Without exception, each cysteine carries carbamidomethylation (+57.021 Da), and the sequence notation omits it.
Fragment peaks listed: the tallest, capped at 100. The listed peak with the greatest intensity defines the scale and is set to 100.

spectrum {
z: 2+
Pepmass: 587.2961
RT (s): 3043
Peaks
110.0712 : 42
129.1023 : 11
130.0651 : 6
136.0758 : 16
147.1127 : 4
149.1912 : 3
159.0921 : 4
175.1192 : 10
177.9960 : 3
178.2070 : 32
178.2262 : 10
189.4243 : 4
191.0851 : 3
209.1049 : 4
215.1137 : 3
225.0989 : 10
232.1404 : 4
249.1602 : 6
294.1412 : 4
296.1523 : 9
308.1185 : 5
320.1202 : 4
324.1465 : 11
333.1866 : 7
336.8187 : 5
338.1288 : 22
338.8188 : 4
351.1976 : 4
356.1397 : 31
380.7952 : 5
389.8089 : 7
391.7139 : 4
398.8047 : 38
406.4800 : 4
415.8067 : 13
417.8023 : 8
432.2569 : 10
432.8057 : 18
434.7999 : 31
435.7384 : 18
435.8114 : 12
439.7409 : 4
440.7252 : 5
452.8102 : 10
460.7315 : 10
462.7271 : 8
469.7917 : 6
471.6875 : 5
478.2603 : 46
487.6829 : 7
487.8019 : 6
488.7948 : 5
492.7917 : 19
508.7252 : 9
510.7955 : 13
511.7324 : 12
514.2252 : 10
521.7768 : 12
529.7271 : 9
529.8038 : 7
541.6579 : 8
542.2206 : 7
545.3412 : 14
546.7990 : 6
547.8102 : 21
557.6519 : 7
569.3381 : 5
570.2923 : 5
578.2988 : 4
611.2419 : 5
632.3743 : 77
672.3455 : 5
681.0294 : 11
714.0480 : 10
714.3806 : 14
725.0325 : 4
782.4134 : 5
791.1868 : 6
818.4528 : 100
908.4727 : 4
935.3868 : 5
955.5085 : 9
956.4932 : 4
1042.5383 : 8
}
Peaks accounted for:
  175.1192 y(1) +R
  232.1404 y(2) +G
  333.1866 y(3) +T
  432.2569 y(4) +V
  545.3412 y(5) +L
  632.3743 y(6) +S
  818.4528 y(7) +W
  955.5085 y(8) +H
  478.2603 y(8)(2+)
  1042.5383 y(9) +S
  521.7768 y(9)(2+)
  356.1397 b(3) +MSH
  542.2206 b(4) +W
  215.1137 y(2)-17
  338.1288 b(3)-18
  611.2419 b(5)-18
  462.7271 b(8)-18(2+)
  191.0851 a(2)
  514.2252 a(4)
  225.0989 int(SH)
  296.1523 int(HW-28)
  324.1465 int(HW)
  110.0712 Imm-H
  159.0921 Imm-W
Putative IDs: {"MSHWSLVTGR": "99%"}
Modified residues: none
Elemental formula: C51H80N16O14S
Monoisotopic mass: 1172.5761 Da
Precursor error: +1.3 ppm
Intensity explained: 46%
Cleavages seen: 9 of 9
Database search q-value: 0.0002
Residues whose order the peaks leave open: none

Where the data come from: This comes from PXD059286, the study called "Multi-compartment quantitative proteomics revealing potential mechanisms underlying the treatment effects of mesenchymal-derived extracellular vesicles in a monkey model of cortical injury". Sample species: Macaca mulatta. Experimental condition: material: depleted plasma; health: cortical injury of primary motor cortex; time: 14 days after injury (before second infusion). Protease for the digest: trypsin. Precursors were fragmented using HCD; instrument: Orbitrap Fusion Lumos.